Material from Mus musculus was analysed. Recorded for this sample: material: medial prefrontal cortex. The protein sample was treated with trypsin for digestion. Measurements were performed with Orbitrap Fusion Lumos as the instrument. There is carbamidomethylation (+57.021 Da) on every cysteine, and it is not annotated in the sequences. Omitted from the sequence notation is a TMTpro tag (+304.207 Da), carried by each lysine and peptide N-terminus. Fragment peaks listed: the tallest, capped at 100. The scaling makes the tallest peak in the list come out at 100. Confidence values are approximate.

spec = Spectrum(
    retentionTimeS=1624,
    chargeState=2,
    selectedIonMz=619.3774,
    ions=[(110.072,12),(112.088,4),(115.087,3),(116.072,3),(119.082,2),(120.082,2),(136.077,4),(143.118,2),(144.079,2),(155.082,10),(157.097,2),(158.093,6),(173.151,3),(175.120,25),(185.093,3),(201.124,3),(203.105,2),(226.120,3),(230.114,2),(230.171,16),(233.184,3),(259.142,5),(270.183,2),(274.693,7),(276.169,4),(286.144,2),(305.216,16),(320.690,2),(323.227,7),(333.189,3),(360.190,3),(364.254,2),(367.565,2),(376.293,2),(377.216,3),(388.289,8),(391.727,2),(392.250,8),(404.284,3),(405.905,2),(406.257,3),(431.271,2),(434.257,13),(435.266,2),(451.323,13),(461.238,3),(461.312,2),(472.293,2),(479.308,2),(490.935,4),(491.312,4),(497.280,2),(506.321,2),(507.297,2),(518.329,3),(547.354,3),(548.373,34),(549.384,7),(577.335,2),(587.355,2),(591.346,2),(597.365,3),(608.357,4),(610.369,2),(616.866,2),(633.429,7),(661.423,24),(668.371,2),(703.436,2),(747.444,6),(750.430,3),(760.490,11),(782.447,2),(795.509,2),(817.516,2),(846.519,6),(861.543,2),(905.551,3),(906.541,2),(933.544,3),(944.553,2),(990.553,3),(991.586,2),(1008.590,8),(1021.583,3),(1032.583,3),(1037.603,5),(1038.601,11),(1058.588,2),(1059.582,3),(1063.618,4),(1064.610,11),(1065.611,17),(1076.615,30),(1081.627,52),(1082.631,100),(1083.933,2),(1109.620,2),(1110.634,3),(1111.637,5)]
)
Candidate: SVGIVTTTR (99%)
Mods: only the fixed ones
Chemical formula: C47[13C]7H97N13[15N]2O17
Matched intensity: 22%
Observed mass: 1236.740 Da
Stretches of unproven order: G3-I4
Peak annotations: 175.120 (y1), 276.169 (y2), 377.216 (y3), 577.335 (y5), 747.444 (y7), 846.519 (y8), 392.250 (b1), 491.312 (b2), 661.423 (b4), 760.490 (b5), 861.543 (b6), 158.093 (y1-NH3), 259.142 (y2-NH3), 360.190 (y3-NH3), 461.238 (y4-NH3), 364.254 (a1), 633.429 (a4), 610.369 (parent-H2O²⁺), 112.088 (Imm-R-NH3), 305.216 (whole tag)